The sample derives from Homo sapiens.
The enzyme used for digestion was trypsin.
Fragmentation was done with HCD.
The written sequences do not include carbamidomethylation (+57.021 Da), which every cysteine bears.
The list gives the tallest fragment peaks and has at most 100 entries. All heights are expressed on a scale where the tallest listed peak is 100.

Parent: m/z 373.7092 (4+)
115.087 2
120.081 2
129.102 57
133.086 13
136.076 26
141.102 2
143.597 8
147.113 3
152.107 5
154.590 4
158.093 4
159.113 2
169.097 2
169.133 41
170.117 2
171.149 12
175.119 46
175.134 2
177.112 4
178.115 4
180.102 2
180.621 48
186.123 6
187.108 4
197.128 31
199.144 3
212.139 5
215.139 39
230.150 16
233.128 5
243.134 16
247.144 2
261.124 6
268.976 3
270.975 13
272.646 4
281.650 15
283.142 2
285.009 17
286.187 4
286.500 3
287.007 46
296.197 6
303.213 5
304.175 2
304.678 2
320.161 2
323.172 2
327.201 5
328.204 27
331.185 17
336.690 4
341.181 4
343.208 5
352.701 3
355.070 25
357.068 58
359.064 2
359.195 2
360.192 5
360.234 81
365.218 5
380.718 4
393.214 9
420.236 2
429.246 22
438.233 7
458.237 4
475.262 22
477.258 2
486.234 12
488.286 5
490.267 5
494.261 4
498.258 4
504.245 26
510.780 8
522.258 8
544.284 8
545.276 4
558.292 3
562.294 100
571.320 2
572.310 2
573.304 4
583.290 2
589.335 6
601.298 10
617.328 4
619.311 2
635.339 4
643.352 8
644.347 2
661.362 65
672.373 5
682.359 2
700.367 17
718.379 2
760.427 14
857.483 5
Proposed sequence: LETKYPVVSDGKR - 0.99
Mods: none | Protein match: Procollagen-lysine,2-oxoglutarate 5-dioxygenase 1 (PLOD1, Q02809) | Taxon: Homo sapiens | Precursor neutral mass: 1490.808 Da
Fragment ions: 136.076 [imm(Y)], 143.597 [y2-NH3 2+], 158.093 [y1-NH3], 159.113 [VS-CO internal], 169.097 [VS-H2O internal], 169.133 [PV-CO internal], 171.149 [VV-CO internal], 175.119 [y1], 180.621 [y3 2+], 186.123 [GK internal], 187.108 [VS internal], 197.128 [PV internal], 199.144 [VV internal], 212.139 [TK-H2O internal], 215.139 [a2], 230.150 [TK internal], 233.128 [YP-CO internal], 243.134 [b2], 261.124 [YP internal], 272.646 [y5-H2O 2+], 281.650 [y5 2+], 286.187 [y2-NH3], 286.500 [y8 3+], 296.197 [PVV internal], 303.213 [y2], 331.185 [y6 2+], 341.181 [ETK-H2O internal], 343.208 [y3-NH3], 359.195 [ETK internal], 360.192 [YPV internal], 360.234 [y3], 380.718 [y7 2+], 393.214 [TKY internal], 420.236 [y8-H2O 2+], 429.246 [y8 2+], 458.237 [y4-NH3], 475.262 [y4], 488.286 [KYPV internal], 490.267 [TKYP internal], 498.258 [PVVSD internal], 510.780 [y9 2+], 522.258 [ETKY internal], 544.284 [y5-H2O], 562.294 [y5], 617.328 [b5-H2O], 635.339 [b5], 643.352 [y6-H2O], 661.362 [y6], 760.427 [y7], 857.483 [y8]